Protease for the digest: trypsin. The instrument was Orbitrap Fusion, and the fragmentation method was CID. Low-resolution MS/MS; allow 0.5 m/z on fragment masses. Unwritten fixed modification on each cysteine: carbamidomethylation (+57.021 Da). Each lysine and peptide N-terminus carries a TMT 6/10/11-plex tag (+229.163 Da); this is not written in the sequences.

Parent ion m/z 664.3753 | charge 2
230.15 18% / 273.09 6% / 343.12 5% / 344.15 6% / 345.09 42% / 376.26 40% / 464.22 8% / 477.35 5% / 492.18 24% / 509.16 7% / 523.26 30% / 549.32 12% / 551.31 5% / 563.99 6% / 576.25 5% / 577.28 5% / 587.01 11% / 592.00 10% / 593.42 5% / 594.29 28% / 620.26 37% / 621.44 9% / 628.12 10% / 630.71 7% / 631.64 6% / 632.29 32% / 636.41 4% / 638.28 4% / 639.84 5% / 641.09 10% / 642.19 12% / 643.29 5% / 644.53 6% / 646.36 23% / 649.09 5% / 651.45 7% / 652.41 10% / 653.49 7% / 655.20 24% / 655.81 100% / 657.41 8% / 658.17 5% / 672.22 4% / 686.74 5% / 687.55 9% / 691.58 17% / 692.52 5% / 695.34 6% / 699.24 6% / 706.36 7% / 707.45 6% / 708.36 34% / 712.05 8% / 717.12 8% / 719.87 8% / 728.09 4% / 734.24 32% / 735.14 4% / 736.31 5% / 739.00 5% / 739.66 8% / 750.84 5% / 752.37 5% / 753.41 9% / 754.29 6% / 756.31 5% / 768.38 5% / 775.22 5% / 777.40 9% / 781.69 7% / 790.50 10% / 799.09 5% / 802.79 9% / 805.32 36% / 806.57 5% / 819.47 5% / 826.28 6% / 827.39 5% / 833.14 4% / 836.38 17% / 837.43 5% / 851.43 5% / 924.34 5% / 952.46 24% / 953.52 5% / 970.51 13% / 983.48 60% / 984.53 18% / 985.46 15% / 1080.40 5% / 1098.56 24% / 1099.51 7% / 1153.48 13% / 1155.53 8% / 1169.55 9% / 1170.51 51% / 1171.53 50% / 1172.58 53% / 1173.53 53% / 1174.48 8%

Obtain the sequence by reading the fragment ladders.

Precursor (2+) at m/z 664.3753: neutral mass 1326.736 Da.

We read the y series from the C-terminus, starting from water plus a proton (19.018):
y1 376.26: +357.24 = K(+229.16)
y2 523.26: +147.00 = F
y3 594.29: +71.03 = A
y4 708.36: +114.07 = N
y5 836.38: +128.02 = Q
y6 983.48: +147.10 = F
How far from the last y ion to MH+? 344.26 = D with the terminal +229.16

b ions: N-terminus first, starting mass one proton (1.007):
b1 345.09: +344.08 = D with the terminal +229.16
b2 492.18: +147.09 = F
b3 620.26: +128.08 = Q
b4 734.24: +113.98 = N
b5 805.32: +71.08 = A
b6 952.46: +147.14 = F
The last b ion falls 357.27 short of MH+ minus water, which corresponds to K(+229.16)

The sequence assigned to this spectrum is DFQNAFK, and its computed mass is 1326.734 Da.

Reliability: 0.99
Annotation: [(376.26, "y1"), (523.26, "y2"), (594.29, "y3"), (708.36, "y4"), (836.38, "y5"), (983.48, "y6"), (345.09, "b1"), (492.18, "b2"), (620.26, "b3"), (734.24, "b4"), (805.32, "b5"), (952.46, "b6"), (576.25, "y3-H2O"), (577.28, "y3-NH3"), (819.47, "y5-NH3"), (464.22, "a2"), (655.20, "precursor-H2O²⁺"), (621.44, "b3 isotope"), (735.14, "b4 isotope"), (837.43, "y5 isotope"), (953.52, "b6 isotope"), (984.53, "y6 isotope")]